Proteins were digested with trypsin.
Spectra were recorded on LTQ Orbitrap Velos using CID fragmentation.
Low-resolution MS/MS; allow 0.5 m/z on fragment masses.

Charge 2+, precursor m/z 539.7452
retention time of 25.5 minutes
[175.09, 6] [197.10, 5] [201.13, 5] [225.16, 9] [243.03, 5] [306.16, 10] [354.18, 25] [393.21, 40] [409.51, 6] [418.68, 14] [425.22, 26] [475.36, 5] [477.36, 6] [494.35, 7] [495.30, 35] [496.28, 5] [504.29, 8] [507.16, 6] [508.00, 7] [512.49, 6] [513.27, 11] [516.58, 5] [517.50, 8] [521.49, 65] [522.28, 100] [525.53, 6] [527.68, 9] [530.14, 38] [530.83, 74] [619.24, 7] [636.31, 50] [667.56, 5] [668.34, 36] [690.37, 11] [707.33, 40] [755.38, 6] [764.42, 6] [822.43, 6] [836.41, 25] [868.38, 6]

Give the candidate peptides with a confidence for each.
ELEANESMR
Est. probability: 0.99

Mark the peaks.
y1 (175.09), b2-18 (225.16), b2 (243.03), y2 (306.16), b3-18 (354.18), y3 (393.21), y7^2+ (418.68), b4-18 (425.22), y8^2+ (475.36), y4-18 (504.29), y4 (522.28), p-18^2+ (530.83), y5-17 (619.24), y5 (636.31), b6-18 (668.34), y6-17 (690.37), y6 (707.33), b7-18 (755.38), y7 (836.41)

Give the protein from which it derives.
Cobyrinate a,c-diamide synthase (cobB, Q180T2), residues 310 to 318.

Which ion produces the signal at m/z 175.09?
The annotation at m/z 175.09 is y1, which stands for the last residue (R), charge 1+.